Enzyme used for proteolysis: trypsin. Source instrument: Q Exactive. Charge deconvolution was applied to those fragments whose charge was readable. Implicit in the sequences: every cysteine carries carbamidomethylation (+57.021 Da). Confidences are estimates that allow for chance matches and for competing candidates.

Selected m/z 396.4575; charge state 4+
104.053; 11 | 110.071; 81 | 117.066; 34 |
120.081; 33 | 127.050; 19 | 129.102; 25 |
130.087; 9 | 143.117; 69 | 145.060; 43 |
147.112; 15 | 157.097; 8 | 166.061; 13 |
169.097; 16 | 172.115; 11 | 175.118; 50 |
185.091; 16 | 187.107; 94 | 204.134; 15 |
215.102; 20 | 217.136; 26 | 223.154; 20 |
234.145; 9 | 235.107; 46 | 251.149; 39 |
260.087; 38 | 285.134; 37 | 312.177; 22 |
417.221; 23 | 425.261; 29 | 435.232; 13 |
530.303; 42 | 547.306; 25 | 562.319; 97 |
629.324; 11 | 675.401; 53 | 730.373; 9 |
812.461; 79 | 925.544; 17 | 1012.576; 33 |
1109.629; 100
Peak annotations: 175.118 y1 | 312.177 y2 | 425.261 y3 | 562.319 y4 | 675.401 y5 | 812.461 y6 | 925.544 y7 | 1012.576 y8 | 1109.629 y9 | 145.060 b2 | 260.087 b3 | 127.050 b2-H2O | 117.066 a2 | 157.097 PS-CO internal | 185.091 PS internal | 187.107 DV-CO internal | 215.102 DV internal | 223.154 LH-CO internal | 251.149 LH internal | 435.232 PSLH internal | 110.071 imm H
Possible sequences:
- SGDVDPSLHIHLHR (near certain)
Molecular formula: C68H107N23O21
Matched intensity: 67%
Order not shown by the fragments: S1-G2, V4-D5